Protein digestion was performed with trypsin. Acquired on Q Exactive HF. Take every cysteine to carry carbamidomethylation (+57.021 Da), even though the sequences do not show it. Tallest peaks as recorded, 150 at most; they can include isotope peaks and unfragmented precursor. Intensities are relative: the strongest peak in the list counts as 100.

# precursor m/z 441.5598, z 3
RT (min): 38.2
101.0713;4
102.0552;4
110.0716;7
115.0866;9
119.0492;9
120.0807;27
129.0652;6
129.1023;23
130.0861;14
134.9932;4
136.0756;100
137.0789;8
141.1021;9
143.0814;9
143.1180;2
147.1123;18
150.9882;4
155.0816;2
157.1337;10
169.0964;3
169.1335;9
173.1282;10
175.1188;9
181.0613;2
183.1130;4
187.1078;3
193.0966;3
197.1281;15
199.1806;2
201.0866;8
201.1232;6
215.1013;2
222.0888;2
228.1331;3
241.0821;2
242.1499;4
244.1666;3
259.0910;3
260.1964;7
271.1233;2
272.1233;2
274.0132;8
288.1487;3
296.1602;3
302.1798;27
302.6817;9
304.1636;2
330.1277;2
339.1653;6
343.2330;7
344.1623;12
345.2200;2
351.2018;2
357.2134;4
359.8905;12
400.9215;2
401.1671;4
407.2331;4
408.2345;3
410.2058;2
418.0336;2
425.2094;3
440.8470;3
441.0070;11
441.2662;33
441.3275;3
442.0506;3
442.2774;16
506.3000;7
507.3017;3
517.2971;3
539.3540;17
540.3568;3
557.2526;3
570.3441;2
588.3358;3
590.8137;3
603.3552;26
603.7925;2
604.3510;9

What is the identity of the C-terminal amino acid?
Lysine, written K.

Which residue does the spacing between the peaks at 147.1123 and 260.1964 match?
Taking the difference yields 113.0841, in agreement with leucine or isoleucine (L/I), residue mass 113.0841.

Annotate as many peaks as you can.
imm E = 102.0552, a2 = 115.0866, y1-18 = 129.1023, y1-17 = 130.0861, imm Y = 136.0756, imm Y 13C = 137.0789, b2 = 143.0814, y1 = 147.1123, int. PV-28 = 169.1335, int. PV = 197.1281, int. AE = 201.0866, int. EE-18 = 241.0821, int. EE = 259.0910, y2 = 260.1964, b3 = 272.1233, y5(2+) = 302.1798, y5(2+) 13C = 302.6817, int. AEE = 330.1277, y3-64 = 343.2330, int. PVM(+15.99) = 344.1623, b4 = 401.1671, y3 = 407.2331, y4 = 506.3000, y4 13C = 507.3017, y5-64 = 539.3540, y5-64 13C = 540.3568, b6 = 557.2526, y5 = 603.3552

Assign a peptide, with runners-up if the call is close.
AAEEVGYPVM(+15.99)IK (prob. 0.99)